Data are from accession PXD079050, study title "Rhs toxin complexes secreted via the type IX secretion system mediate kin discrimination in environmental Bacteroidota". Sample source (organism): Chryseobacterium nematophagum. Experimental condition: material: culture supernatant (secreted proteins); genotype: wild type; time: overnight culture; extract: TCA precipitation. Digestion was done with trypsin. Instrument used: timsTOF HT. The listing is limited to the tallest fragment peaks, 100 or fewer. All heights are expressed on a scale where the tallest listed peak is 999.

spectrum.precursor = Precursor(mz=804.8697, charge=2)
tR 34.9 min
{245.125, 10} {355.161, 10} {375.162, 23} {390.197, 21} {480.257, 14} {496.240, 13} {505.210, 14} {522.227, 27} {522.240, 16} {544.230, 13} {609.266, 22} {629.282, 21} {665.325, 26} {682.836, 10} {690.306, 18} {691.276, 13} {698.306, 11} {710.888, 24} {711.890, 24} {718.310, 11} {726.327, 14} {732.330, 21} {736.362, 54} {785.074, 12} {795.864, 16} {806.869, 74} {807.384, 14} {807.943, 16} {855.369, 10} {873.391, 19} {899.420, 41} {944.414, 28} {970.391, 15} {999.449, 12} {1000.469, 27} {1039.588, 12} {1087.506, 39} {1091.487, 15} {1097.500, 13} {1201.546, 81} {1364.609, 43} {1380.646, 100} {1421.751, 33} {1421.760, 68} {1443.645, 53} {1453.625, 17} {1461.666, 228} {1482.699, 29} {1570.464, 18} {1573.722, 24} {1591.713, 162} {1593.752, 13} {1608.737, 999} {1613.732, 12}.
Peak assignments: b2 245.125 | y3 390.197 | b4-NH3 505.210 | b4 522.240 | b5 609.266 | y5 665.325 | y6 736.362 | p-H2O^2 795.864 | b7-H2O 855.369 | y7 899.420 | b8 944.414 | y8 1000.469 | y9 1087.506 | b9 1091.487 | y10 1201.546 | y11 1364.609 | y12-H2O 1443.645 | y12 1461.666 | p 1608.737
Shortlist:
#1 FPYNSTYAFQENK, 0.99
Mods: none; Theoretical neutral mass: 1607.7256 Da; Precursor mass error: -0.5 ppm; Share of listed intensity explained: 65%; Cleavages seen: 10 of 12; Protein: RHS repeat-associated core domain-containing protein (D1632_15395, A0A3M7L9P9); Taxon: Chryseobacterium nematophagum; Order not shown by the fragments: E11-K13